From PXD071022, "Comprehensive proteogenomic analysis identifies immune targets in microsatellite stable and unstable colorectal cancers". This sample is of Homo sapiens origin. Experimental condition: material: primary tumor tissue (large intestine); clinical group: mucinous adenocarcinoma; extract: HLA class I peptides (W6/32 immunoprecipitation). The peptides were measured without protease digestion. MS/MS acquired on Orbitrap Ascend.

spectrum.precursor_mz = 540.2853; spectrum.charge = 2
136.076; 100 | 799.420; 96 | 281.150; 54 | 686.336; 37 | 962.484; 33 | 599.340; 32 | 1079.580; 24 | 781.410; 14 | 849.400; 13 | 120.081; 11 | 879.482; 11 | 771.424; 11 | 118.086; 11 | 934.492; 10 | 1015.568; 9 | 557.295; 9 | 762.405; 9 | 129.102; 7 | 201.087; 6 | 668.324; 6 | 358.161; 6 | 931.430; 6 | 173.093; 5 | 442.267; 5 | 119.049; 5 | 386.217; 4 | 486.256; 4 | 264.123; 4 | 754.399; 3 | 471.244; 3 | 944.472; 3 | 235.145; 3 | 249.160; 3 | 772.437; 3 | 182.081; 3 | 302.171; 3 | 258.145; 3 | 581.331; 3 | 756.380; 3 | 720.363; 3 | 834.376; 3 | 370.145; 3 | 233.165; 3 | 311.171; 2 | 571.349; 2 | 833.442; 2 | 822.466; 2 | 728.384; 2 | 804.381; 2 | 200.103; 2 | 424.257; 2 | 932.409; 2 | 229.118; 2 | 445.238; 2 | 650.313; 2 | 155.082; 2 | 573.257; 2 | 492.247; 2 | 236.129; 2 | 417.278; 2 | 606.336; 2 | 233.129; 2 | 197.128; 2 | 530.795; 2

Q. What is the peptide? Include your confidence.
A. AEKLDEIYV
P(correct): 99%

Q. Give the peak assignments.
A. 118.086 -> y1+; 281.150 -> y2+; 879.482 -> y7+; 201.087 -> b2+; 442.267 -> b4+; 557.295 -> b5+; 686.336 -> b6+; 799.420 -> b7+; 962.484 -> b8+; 311.171 -> b3-H2O+; 424.257 -> b4-H2O+; 668.324 -> b6-H2O+; 781.410 -> b7-H2O+; 944.472 -> b8-H2O+; 173.093 -> a2+; 771.424 -> a7+; 934.492 -> a8+; 229.118 -> int. LD; 258.145 -> int. EK; 358.161 -> int. LDE; 471.244 -> int. LDEI; 486.256 -> int. EKLD; 136.076 -> immonium Y

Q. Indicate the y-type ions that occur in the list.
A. y1, y2 and y7.

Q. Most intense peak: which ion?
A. The peak at m/z 136.076 is assigned to immonium Y, which represents the immonium ion of tyrosine.

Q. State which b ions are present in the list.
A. b2, b4, b5, b6, b7 and b8.

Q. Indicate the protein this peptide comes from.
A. Heterogeneous nuclear ribonucleoprotein Q (SYNCRIP, O60506), residues 40 to 48.